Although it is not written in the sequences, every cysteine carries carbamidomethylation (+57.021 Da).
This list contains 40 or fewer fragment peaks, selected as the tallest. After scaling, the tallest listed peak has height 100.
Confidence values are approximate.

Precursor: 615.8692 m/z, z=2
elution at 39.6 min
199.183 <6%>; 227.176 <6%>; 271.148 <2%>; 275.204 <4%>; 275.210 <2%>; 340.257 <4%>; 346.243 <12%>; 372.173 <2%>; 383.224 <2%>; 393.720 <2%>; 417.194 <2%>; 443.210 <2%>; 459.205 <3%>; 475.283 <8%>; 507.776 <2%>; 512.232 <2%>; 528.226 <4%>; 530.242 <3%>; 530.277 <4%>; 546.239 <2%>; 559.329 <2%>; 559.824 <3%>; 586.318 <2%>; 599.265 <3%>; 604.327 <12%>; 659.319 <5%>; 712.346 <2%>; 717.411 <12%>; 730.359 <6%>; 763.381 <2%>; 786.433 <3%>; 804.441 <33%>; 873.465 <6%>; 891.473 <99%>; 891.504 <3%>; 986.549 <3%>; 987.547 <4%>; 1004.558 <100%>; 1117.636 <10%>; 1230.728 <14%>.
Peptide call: LLLSSLEEAKK
Conf.: 99%
Precursor mass error: +0.6 ppm; Share of listed intensity explained: 86%; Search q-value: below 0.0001; Protein match: Clusterin (CLU, P17697); Location: 63-73; Taxon: Bos taurus
Annotated peaks:
227.176	b2+
275.204	y2+
340.257	b3+
346.243	y3+
372.173	internal LEE
393.720	y7-H2O++
417.194	internal SSLE
443.210	internal LEEA
459.205	internal SLEE
475.283	y4+
559.329	y10++
586.318	y5-H2O+
604.327	y5+
717.411	y6+
786.433	y7-H2O+
804.441	y7+
873.465	y8-H2O+
891.473	y8+
986.549	y9-H2O+
1004.558	y9+
1117.636	y10+
1230.728	prec+

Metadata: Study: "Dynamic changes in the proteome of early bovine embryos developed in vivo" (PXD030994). The sample analysed here came from Bos taurus. Sample details: strain: Holstein (donor dams); material: pooled embryos; setting: developed in vivo; time: 8-12 cell stage. Digestion enzyme: trypsin. Mass spectrometer: timsTOF Pro.